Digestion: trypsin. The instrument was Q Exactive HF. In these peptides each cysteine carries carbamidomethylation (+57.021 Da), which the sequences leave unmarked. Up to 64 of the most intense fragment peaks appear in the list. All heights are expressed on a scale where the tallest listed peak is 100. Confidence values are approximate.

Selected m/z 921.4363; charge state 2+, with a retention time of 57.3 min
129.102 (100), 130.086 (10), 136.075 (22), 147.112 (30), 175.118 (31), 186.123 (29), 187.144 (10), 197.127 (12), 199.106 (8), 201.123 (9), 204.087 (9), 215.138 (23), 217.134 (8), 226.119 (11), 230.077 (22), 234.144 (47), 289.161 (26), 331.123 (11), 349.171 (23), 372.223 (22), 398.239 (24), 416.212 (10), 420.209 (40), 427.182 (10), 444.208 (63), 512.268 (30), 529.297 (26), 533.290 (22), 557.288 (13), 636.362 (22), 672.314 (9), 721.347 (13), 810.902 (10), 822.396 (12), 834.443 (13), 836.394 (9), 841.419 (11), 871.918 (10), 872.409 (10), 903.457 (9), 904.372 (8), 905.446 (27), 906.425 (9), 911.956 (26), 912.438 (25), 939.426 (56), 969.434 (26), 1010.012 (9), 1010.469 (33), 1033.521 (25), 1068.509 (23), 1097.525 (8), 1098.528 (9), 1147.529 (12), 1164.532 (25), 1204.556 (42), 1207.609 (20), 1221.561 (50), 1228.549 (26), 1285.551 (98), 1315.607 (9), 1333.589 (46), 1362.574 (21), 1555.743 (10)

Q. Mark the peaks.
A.
m/z 147.11: y1 +K
m/z 234.14: y2 +S
m/z 349.17: y3 +D
m/z 420.21: y4 +A
m/z 533.29: y5 +I
m/z 721.35: y7 +GM
m/z 822.40: y8 +T
m/z 969.43: y9 +M[+15.9949]
m/z 1068.51: y10 +V
m/z 1228.55: y11 +C
m/z 1285.55: y12 +G
m/z 215.14: b2 +IT
m/z 444.21: b4 +DN
m/z 557.29: b5 +I
m/z 129.10: y1-H2O
m/z 130.09: y1-NH3
m/z 1164.53: y11-CH4SO
m/z 1221.56: y12-CH4SO
m/z 197.13: b2-H2O
m/z 427.18: b4-NH3
m/z 187.14: a2
m/z 416.21: a4
m/z 529.30: a5
m/z 331.12: TDN internal

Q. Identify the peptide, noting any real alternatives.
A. ITDNIGCVM[+15.9949]TGMIADSK
Confidence in the match: probable
Alternative assignments: nothing close

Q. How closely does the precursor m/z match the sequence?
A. Error in ppm: +11.5 (calculated m/z 921.4257).

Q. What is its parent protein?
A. Proteasome subunit alpha type (100118195, A0A7M7G8I1), residues 72 to 88.

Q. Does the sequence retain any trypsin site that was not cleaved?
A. The peptide contains none.